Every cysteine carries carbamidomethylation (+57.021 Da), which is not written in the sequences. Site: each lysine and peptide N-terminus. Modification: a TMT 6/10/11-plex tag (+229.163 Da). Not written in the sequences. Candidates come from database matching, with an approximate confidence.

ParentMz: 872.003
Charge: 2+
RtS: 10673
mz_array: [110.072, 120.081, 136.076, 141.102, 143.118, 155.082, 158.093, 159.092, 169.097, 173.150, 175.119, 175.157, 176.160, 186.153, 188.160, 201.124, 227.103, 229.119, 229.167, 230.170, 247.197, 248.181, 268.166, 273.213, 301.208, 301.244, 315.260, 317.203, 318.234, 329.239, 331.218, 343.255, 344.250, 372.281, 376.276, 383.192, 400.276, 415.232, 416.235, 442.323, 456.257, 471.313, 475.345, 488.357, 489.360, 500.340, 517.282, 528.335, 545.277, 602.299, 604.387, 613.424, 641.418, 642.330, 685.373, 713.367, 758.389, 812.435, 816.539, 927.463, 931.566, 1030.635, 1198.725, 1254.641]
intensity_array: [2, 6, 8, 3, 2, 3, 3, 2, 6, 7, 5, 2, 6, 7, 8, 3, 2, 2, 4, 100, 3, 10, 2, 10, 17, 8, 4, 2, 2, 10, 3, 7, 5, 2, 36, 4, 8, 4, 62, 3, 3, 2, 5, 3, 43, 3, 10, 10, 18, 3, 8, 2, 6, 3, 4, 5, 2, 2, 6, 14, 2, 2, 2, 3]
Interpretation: ADEPAVDLVDLK
Chance of being right: 99%
Mods: only the fixed ones; Theoretical neutral mass: 1741.9868 Da; Share of listed intensity explained: 68%; Cleavages seen: 10 of 11; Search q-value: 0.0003; Protein: Uncharacterized protein (EMIHUDRAFT_371332, R1DCN1); Stretches of unproven order: L8-V9
Identified fragments: tag ion at 230.17 | b2 at 416.24 | y2 at 489.36 | y1 at 376.28 | b3 at 545.28 | b1 at 301.21 | b7 at 927.46 | a3 at 517.28 | a1 at 273.21 | y3 at 604.39 | y5 at 816.54 | int PA at 169.10 | b5 at 713.37 | int PAVD at 383.19 | a5 at 685.37 | int PA-28 at 141.10 | b4 at 642.33 | b10 at 1254.64 | int DL-28 at 201.12 | y6 at 931.57 | int PAV at 268.17 | y9 at 1198.73 | int EP at 227.10 | b6 at 812.44 | int DL at 229.12 | y7 at 1030.64

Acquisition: Organism of origin: Emiliania huxleyi. For digestion, trypsin was used. Fragmentation by HCD; spectra measured on Q Exactive HF.